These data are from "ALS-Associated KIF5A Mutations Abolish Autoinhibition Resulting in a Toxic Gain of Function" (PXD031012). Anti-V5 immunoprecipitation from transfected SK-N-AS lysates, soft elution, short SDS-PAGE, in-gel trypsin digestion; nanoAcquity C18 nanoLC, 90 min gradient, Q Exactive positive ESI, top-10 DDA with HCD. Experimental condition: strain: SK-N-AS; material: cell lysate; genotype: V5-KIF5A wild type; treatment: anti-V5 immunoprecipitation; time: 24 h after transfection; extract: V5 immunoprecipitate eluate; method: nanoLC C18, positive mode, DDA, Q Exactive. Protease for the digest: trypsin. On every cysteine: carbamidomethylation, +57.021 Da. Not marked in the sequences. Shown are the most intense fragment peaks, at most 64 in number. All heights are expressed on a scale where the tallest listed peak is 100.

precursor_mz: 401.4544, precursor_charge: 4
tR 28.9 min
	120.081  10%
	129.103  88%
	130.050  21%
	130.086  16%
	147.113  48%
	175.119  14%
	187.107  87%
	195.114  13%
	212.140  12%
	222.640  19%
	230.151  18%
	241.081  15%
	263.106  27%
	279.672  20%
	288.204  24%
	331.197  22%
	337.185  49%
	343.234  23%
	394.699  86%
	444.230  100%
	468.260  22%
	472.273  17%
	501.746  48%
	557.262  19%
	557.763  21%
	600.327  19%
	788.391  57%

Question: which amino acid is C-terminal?
Lysine, K.

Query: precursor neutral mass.
In daltons, 1601.788, from (m/z − 1.00728) × 4.

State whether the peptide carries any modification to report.
No, there is none to report.

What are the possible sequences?
KTLEEDVDDRAPSK, secure

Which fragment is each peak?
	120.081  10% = none
	129.103  88% = y1-H2O
	130.050  21% = none
	130.086  16% = y1-NH3
	147.113  48% = y1
	175.119  14% = none
	187.107  87% = none
	195.114  13% = none
	212.140  12% = b2-H2O
	222.640  19% = none
	230.151  18% = b2
	241.081  15% = none
	263.106  27% = none
	279.672  20% = y5²⁺
	288.204  24% = none
	331.197  22% = y3
	337.185  49% = y6²⁺
	343.234  23% = b3
	394.699  86% = y7²⁺
	444.230  100% = y8²⁺
	468.260  22% = none
	472.273  17% = b4
	501.746  48% = y9²⁺
	557.262  19% = y10-H2O²⁺
	557.763  21% = y10-H2O²⁺ iso1
	600.327  19% = none
	788.391  57% = y7

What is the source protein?
Nucleolar GTP-binding protein 2 (GNL2, Q13823), residues 641 to 654.

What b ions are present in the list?
b2, b3 and b4.

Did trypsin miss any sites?
Yes, 2: after K1 and R10.

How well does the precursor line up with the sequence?
The error is -0.7 ppm, given a calculated m/z of 401.4547.